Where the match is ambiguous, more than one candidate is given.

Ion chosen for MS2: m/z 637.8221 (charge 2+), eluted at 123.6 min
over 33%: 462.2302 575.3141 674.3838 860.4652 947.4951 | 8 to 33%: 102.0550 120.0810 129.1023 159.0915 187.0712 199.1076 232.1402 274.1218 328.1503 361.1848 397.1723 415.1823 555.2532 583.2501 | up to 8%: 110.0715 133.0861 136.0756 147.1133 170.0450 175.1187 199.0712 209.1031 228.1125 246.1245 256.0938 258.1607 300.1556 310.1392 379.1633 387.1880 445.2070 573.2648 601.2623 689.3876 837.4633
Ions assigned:
175.1187  y1+ +R
232.1402  y2+ +G
361.1848  y3+ +E
462.2302  y4+ +T
575.3141  y5+ +I
674.3838  y6+ +V
860.4652  y7+ +W
947.4951  y8+ +S
199.1076  b2+ +(+27.99)-IG
328.1503  b3+ +E
415.1823  b4+ +S
601.2623  b5+ +W
445.2070  y4-NH3+
310.1392  b3-H2O+
397.1723  b4-H2O+
583.2501  b5-H2O+
300.1556  a3+
387.1880  a4+
573.2648  a5+
187.0712  internal-GE
102.0550  immonium E
159.0915  immonium W
Rank 1: (+27.99)-IGESWVITEGR (90%)
Formula: C56H87N15O19 | Monoisotopic mass: 1273.6303 Da | Precursor mass error: -0.5 ppm | Bond coverage: 9 of 10 | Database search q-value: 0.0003 | Protein: Cytochrome c oxidase subunit 26, mitochondrial (COX26, Q2V2P9) | Organism: Saccharomyces cerevisiae | Precursor neutral mass: 1273.630 Da

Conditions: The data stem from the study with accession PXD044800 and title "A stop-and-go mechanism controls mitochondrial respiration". This sample is of Saccharomyces cerevisiae origin. The sample: material: mitochondria. Proteins were digested with trypsin. Run on Orbitrap Exploris 480.